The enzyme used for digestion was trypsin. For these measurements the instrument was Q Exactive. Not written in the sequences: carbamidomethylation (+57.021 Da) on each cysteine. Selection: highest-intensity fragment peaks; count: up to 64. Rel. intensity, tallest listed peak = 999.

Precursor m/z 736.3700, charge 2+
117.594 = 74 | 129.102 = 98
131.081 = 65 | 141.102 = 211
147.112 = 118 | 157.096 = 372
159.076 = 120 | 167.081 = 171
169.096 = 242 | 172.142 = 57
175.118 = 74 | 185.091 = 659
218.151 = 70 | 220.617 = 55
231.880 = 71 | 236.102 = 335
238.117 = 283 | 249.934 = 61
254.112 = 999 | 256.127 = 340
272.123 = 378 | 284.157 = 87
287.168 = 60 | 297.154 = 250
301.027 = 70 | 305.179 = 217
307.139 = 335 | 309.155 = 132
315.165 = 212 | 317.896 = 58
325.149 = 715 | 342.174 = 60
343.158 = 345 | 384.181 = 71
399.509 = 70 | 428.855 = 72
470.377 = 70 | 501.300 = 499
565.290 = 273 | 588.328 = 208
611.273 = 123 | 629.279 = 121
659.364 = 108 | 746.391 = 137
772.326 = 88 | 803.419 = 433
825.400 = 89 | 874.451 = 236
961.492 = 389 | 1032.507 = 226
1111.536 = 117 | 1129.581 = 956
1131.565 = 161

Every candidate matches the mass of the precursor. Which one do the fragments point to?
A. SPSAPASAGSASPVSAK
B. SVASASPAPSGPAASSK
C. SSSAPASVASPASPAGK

A, i.e. SPSAPASAGSASPVSAK. Matched b and y fragment ions: 15 for A, 1 for B and 1 for C.

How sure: 99%
Labelled peaks:
m/z 129.10: y1-H2O+
m/z 131.08: internal SA-CO
m/z 141.10: internal AP-CO
m/z 147.11: y1+
m/z 157.10: a2+
m/z 159.08: internal SA
m/z 167.08: b2-H2O+
m/z 169.10: internal AP
m/z 185.09: b2+
m/z 218.15: y2+
m/z 238.12: internal PSA-H2O
m/z 254.11: b3-H2O+
m/z 256.13: internal PSA
m/z 272.12: b3+
m/z 284.16: internal SPV
m/z 287.17: y3-H2O+
m/z 305.18: y3+
m/z 315.17: a4+
m/z 325.15: b4-H2O+
m/z 343.16: b4+
m/z 501.30: y5+
m/z 565.29: y13++
m/z 588.33: y6+
m/z 659.36: y7+
m/z 746.39: y8+
m/z 803.42: y9+
m/z 874.45: y10+
m/z 961.49: y11+
m/z 1032.51: y12+
m/z 1129.58: y13+